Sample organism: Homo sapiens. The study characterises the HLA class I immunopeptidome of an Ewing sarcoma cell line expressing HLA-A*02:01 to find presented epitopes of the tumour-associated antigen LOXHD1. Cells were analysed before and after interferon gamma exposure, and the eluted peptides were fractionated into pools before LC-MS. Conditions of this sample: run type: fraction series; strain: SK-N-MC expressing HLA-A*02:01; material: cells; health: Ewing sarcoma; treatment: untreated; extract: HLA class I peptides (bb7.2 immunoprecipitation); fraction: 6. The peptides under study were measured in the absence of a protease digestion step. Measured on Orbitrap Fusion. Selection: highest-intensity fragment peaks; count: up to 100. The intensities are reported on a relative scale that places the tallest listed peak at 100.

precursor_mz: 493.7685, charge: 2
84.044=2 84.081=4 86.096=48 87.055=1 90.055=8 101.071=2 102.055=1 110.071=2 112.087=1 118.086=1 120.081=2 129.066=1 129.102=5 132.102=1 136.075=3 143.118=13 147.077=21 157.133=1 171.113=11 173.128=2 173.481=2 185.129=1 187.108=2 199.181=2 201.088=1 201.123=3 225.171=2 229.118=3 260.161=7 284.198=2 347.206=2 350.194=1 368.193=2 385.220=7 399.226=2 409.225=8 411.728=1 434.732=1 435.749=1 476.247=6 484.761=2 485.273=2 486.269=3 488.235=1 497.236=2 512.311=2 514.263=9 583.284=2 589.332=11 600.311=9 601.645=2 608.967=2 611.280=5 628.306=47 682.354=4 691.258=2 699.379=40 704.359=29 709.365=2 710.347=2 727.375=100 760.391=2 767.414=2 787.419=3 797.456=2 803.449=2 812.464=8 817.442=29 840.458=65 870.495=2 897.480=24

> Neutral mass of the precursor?
985.522 Da, found by subtracting 1.00728 from the m/z and multiplying the difference by 2.

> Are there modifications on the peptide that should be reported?
No.

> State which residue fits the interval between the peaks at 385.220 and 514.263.
The residue mass of glutamate (E) is 129.043, which matches the gap of 129.043.

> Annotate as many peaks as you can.
727.375 = b6, 840.458 = b7, 86.096 = imm L/I, 628.306 = b5, 699.379 = a6, 897.480 = b8, 147.077 = y2, 514.263 = b4, 600.311 = a5, 812.464 = a7, 90.055 = y1, 385.220 = b3, 260.161 = y3, 611.280 = b5-NH3, 201.123 = internal ID-CO, 229.118 = internal ID, 486.269 = a4, 84.044 = imm E-H2O, 497.236 = b4-NH3, 368.193 = b3-NH3, 709.365 = b6-H2O, 484.761 = precursor-H2O++, 710.347 = b6-NH3, 102.055 = imm E, 129.066 = y2-H2O, 112.087 = imm R-NH3, 87.055 = imm N, 411.728 = b7-H2O++

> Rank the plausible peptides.
RIDENVLGA (99%)
Probably mixed in: AVIDIERTA [z=2] - 171.113 = b2, 284.198 = b3, 347.206 = y3, 399.226 = b4, 476.247 = y4, 512.311 = b5, 589.332 = y5, 704.359 = y6, 797.456 = b7, 817.442 = y7